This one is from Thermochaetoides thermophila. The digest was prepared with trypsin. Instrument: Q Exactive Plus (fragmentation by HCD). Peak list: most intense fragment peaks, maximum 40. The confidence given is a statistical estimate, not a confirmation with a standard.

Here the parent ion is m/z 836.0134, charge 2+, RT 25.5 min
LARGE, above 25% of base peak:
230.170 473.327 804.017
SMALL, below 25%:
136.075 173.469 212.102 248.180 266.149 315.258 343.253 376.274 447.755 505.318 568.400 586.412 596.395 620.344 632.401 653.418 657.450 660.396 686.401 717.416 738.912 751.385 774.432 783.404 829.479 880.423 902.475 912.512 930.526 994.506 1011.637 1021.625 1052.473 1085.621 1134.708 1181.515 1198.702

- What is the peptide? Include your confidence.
  (+229.16)-IM(+15.99)GIGPTVAIPK(+229.16), probability 99%

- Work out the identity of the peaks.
  * 230.170 = cleaved tag
* 315.258 = a1
* 343.253 = b1
* 376.274 = y1
* 473.327 = y2
* 568.400 = y3-H2O
* 586.412 = y3
* 596.395 = b4-CH4SO
* 632.401 = a4
* 653.418 = b5-CH4SO
* 657.450 = y4
* 660.396 = b4
* 717.416 = b5
* 804.017 = prec-CH4SO++
* 1011.637 = y8
* 1021.625 = b9-CH4SO
* 1085.621 = b9
* 1134.708 = b10-CH4SO
* 1198.702 = b10

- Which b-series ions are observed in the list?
  b1, b4, b5, b9 and b10.

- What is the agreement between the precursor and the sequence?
  The calculated m/z equals 836.0176; accordingly, the error equals -5.0 ppm.